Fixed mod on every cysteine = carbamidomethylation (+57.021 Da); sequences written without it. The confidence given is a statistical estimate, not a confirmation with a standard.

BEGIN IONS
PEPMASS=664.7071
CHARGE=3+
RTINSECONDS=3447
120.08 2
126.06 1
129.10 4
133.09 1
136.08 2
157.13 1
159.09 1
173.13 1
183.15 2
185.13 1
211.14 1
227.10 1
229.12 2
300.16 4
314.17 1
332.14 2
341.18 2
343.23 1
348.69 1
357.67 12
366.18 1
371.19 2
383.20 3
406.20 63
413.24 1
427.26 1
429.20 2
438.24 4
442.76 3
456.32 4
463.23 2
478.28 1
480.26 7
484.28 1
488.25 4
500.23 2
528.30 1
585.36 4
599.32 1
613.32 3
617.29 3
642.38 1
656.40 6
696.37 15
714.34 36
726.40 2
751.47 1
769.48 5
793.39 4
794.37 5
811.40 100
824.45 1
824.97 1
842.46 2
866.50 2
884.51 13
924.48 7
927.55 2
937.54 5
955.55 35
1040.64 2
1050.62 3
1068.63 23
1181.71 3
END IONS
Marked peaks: y3 +PTD (332.14), y4 +R (488.25), y5 +E (617.29), y6 +P (714.34), y6^2 (357.67), y7 +P (811.40), y7^2 (406.20), y8 +I (924.48), b3 +KTL (343.23), b4 +I (456.32), b5 +E (585.36), b6 +A (656.40), b7 +L (769.48), b8 +D (884.51), b8^2 (442.76), b9 +A (955.55), b9^2 (478.28), b10 +I (1068.63), b11 +I (1181.71), y7-H2O (793.39), y7-NH3 (794.37), b7-H2O (751.47), b8-H2O (866.50), b9-H2O (937.54), b10-H2O (1050.62), a9 (927.55), a10 (1040.64), AL-CO internal (157.13), IP-CO internal (183.15), AL internal (185.13), IP internal (211.14), PE internal (227.10), LD internal (229.12), ALD internal (300.16), IEA internal (314.17), ALDA internal (371.19), PER internal (383.20), LDAI internal (413.24), LIEA internal (427.26), EALD internal (429.20), PPER internal (480.26)
Interpretation: KTLIEALDAIIPPERPTD - 0.99
Chemical formula: C89H150N22O29 | Matched intensity: 88% | Bonds covered: 13 of 17 | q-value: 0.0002

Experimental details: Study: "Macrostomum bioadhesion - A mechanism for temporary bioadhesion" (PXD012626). Taxonomy: Macrostomum lignano. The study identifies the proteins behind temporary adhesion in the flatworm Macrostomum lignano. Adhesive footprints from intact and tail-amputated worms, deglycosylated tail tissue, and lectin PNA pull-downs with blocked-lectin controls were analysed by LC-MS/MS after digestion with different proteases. Conditions of this sample: strain: DV1; material: tail tissue; extract: deglycosylated. For digestion, Lys-N was used. Precursors were fragmented using HCD; instrument: Q Exactive.